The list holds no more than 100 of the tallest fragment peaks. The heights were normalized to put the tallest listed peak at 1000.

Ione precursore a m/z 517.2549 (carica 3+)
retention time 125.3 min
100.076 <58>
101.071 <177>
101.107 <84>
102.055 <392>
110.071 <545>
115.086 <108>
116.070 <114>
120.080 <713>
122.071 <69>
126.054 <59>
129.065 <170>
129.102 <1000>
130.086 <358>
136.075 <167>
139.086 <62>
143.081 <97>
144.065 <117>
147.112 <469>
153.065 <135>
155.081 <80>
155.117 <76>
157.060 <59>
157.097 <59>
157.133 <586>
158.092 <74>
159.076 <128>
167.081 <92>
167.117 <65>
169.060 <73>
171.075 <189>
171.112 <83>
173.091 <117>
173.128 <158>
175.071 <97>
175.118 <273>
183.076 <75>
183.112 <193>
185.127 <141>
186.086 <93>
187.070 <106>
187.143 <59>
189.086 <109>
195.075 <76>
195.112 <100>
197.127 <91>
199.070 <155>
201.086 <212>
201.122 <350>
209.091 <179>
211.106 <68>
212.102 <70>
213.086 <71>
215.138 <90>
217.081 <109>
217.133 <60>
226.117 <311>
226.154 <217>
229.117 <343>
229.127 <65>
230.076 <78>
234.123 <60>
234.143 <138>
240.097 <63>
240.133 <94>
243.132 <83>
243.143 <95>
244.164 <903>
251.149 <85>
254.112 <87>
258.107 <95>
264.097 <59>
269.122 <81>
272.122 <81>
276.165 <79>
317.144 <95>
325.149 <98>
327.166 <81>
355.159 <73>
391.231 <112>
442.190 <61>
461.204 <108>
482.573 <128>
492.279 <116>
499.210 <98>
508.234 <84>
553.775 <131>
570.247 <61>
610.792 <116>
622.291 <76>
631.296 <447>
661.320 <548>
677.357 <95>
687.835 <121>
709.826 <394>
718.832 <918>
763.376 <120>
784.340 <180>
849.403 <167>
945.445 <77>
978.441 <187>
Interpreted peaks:
mz,ion
147.112,y(1)
244.164,y(2)
391.231,y(3)
492.279,y(4)
677.357,y(6)
849.403,y(8)
978.441,y(9)
553.775,y(10) 2+
610.792,y(11) 2+
661.320,y(12) 2+
718.832,y(13) 2+
229.117,b(2)
129.102,y(1)-H2O
130.086,y(1)-NH3
226.154,y(2)-H2O
709.826,y(13)-H2O 2+
211.106,b(2)-H2O
201.122,a(2)
230.076,int GDG
101.071,imm Q
101.107,imm K
102.055,imm E
120.080,imm F
Peptide call: IDTNKEGDGQTFPK (0.99)
PTMs: none | Molecular formula: C66H104N18O25 | Theoretical neutral mass: 1548.7420 Da | Error: +0.6 ppm | Explained intensity: 46% | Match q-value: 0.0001 | Precursor neutral mass: 1548.743 Da | Residues whose order the peaks leave open: G7-D8, G9-Q10

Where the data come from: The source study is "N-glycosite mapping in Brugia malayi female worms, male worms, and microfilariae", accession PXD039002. The sample was obtained from Brugia malayi. Sample details: material: whole worms; time: adult male; treatment: PNGase F deglycosylation in 18O water; extract: total tryptic peptides (no enrichment). Cleavage enzyme: trypsin. The experiment used Q Exactive as its mass spectrometer.